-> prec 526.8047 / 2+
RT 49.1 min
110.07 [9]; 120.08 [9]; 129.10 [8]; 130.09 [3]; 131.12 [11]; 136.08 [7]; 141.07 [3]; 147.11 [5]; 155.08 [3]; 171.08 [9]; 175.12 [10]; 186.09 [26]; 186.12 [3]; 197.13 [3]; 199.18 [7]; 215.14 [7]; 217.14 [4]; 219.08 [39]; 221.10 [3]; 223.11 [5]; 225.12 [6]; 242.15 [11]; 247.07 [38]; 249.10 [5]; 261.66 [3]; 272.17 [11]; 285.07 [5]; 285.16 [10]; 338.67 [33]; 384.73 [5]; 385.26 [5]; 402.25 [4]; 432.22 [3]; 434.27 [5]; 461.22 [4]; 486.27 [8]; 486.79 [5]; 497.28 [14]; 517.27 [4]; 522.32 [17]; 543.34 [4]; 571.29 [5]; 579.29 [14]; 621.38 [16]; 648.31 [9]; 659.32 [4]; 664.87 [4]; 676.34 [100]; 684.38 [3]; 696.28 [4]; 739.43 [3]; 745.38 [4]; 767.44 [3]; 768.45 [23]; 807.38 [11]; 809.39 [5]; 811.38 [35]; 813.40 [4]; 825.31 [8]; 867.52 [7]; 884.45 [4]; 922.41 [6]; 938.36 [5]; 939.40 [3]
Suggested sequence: ANVFVHLPR - almost certain, 99%
Modified residues: none
Matched intensity: 27%
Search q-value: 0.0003
Protein: Insulin-like growth factor-binding protein complex acid labile subunit (Igfals, P35859)
Residues: 235-243
Species: Rattus norvegicus
Measured neutral mass: 1051.595 Da
Peaks accounted for: 175.12 [y1], 272.17 [y2], 385.26 [y3], 522.32 [y4], 261.66 [y4^2+], 621.38 [y5], 768.45 [y6], 384.73 [y6^2+], 867.52 [y7], 434.27 [y7^2+], 186.09 [b2], 285.16 [b3], 432.22 [b4], 497.28 [internal FVHL], 110.07 [Imm-H], 120.08 [Imm-F]

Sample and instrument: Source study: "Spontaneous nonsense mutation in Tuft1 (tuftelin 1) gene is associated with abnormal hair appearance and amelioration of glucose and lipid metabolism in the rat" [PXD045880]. The specimen is from Rattus norvegicus. Sample conditions: strain: BXH6 recombinant inbred; material: liver; genotype: wild type. Peptides were produced with trypsin as the protease. Mass spectrometer: Orbitrap Exploris 480. Fragmentation method: HCD.